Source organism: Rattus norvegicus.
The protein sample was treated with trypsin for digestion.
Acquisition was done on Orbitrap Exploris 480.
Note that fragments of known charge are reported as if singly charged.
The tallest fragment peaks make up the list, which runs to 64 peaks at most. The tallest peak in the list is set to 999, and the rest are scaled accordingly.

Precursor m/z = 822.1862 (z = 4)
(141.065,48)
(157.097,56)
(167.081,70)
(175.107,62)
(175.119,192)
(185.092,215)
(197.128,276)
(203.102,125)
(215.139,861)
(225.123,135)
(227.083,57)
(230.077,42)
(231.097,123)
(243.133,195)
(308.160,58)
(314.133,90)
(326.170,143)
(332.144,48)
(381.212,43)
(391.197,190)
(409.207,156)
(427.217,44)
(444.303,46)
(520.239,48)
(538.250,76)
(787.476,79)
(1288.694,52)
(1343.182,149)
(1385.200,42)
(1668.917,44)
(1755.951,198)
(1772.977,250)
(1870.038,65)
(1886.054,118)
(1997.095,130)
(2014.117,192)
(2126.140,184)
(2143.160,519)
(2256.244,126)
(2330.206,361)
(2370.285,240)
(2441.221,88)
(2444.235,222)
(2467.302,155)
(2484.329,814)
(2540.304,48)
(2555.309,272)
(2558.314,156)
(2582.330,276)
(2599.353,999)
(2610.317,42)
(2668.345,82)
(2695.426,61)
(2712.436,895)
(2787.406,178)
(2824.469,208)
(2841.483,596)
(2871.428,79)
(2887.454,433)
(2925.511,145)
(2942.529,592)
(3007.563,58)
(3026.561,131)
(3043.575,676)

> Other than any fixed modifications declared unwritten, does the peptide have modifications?
Modified: yes (a TMTpro tag on K17).

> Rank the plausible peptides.
ELTTEIDNNIEQISSYK(+304.21)SEITELRR (99%)

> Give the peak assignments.
internal TT-CO	175.107
y1	175.119
internal TT-H2O	185.092
internal TT	203.102
a2	215.139
b2-H2O	225.123
internal DN	230.077
internal TE	231.097
b2	243.133
internal TTE-H2O	314.133
b3-H2O	326.170
internal TTE	332.144
b4-H2O	427.217
y3	444.303
y6	787.476
y11-NH3	1668.917
y12-NH3	1755.951
y12	1772.977
y13	1886.054
y14-NH3	1997.095
y14	2014.117
y15-NH3	2126.140
y15	2143.160
y16	2256.244
y17	2370.285
y18-NH3	2467.302
y18	2484.329
y19-NH3	2582.330
y19	2599.353
y20-NH3	2695.426
y20	2712.436
y21-NH3	2824.469
y21	2841.483
y22-NH3	2925.511
y22	2942.529
y23-NH3	3026.561
y23	3043.575

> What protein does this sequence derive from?
Keratin, type I cytoskeletal 10 (KRT10, P13645, Homo sapiens), residues 346 to 370.

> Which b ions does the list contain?
b2.

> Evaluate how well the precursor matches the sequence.
theoretical_mz=822.1838; error=+2.9 ppm.

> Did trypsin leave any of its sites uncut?
2, located after K17 and R24.